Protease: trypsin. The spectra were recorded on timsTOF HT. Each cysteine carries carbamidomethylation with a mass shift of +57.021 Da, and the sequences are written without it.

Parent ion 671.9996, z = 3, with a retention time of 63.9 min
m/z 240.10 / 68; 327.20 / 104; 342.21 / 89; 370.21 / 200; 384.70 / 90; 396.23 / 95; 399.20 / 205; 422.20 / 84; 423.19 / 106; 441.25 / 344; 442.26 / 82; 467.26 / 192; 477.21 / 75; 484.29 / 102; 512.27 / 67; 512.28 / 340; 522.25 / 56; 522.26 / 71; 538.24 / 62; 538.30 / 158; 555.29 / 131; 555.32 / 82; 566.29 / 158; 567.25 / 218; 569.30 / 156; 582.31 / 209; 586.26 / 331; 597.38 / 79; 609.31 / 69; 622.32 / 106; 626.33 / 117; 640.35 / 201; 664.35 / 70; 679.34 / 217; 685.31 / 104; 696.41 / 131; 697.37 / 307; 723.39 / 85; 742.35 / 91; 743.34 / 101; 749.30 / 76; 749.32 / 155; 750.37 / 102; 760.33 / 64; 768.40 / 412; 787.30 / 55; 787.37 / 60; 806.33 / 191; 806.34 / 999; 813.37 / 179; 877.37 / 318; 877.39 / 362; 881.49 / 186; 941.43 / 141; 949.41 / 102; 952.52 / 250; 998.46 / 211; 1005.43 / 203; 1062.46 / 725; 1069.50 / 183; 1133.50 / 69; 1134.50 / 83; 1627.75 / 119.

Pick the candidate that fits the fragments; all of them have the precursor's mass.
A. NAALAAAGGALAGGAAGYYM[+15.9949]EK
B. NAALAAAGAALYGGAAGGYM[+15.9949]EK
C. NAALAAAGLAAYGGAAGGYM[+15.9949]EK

NAALAAAGGALAGGAAGYYM[+15.9949]EK, option A. Compare the matched b and y ions: 18 for A, 7 for B and 7 for C.

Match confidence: 99%
Fragment ions:
240.10,b3-NH3
327.20,internal-AALA
342.21,a4
370.21,b4
423.19,y3
441.25,b5
484.29,a6
512.28,b6
522.26,y4-CH4SO
566.29,b7-NH3
567.25,y11^2
586.26,y4
640.35,b8
697.37,b9
743.34,y16-NH3^2
749.32,y5
768.40,b10
787.37,y17^2
806.34,y6
877.39,y7
881.49,b11
952.52,b12
998.46,y10-CH4SO
1005.43,y9
1062.46,y10
1069.50,y11-CH4SO
1133.50,y11
1134.50,y11 13C
1627.75,y18-NH3